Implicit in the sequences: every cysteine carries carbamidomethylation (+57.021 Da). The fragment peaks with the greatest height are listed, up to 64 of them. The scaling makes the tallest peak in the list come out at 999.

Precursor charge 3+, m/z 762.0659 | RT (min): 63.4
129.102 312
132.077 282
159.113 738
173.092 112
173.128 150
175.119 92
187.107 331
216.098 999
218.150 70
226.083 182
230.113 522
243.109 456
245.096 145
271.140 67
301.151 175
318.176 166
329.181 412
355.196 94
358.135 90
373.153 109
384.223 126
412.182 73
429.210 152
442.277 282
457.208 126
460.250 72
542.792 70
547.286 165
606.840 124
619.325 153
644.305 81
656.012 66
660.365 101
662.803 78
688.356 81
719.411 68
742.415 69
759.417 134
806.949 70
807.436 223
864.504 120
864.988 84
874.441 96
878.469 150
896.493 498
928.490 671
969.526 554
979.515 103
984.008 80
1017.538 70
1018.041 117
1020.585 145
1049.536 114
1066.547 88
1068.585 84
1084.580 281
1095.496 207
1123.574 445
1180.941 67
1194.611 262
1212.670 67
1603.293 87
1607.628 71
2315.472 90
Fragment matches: 159.113 -> a2, 175.119 -> y1, 187.107 -> b2, 301.151 -> b3, 373.153 -> internal-QPM(+15.99), 412.182 -> b4-NH3, 429.210 -> b4, 442.277 -> y4, 542.792 -> y10++, 606.840 -> y11++, 644.305 -> internal-PM(+15.99)QTGI, 742.415 -> y14++, 759.417 -> y7, 874.441 -> y8, 896.493 -> y17-CH4SO++, 928.490 -> y17++, 969.526 -> y9-H2O, 984.008 -> y18-NH3++, 1017.538 -> y19-CH4SO++, 1018.041 -> y19-CH4SO++ isotope, 1020.585 -> y10-CH4SO, 1049.536 -> y19++, 1084.580 -> y10, 1212.670 -> y11
Rank 1: SVNQPM(+15.99)QTGIKPIDAM(+15.99)VPIGR
Estimated probability: 0.99
Other candidates: none
Calculated monoisotopic mass: 2283.1715 Da; Bond coverage: 10 of 20; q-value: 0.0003; Protein match: ATP synthase subunit alpha (A0A0F7SX45); Taxon: Phaffia rhodozyma; Neutral mass: 2283.176 Da; Residues the ladder does not order: S1-V2, P5-Q7, T8-I10, P12-I13, A15-V17, P18-G20
Further peaks fit a co-eluting peptide: TNLAGSTAFLSNQAK (2+), giving 216.098 -> b2, 218.150 -> y2, 329.181 -> b3, 460.250 -> y4, 547.286 -> y5, 660.365 -> y6, 807.436 -> y7, 878.469 -> y8, 979.515 -> y9, 1066.547 -> y10, 1123.574 -> y11, 1194.611 -> y12

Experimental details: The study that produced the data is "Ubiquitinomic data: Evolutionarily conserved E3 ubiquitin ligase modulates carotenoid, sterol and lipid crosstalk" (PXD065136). Sample: Phaffia rhodozyma. Recorded for this sample: strain: CBS 6938; material: cells; time: 12 h culture; extract: K-ε-GG ubiquitin remnant peptide enrichment. Digestion was done with trypsin. Data were collected with HCD fragmentation on Q Exactive HF-X.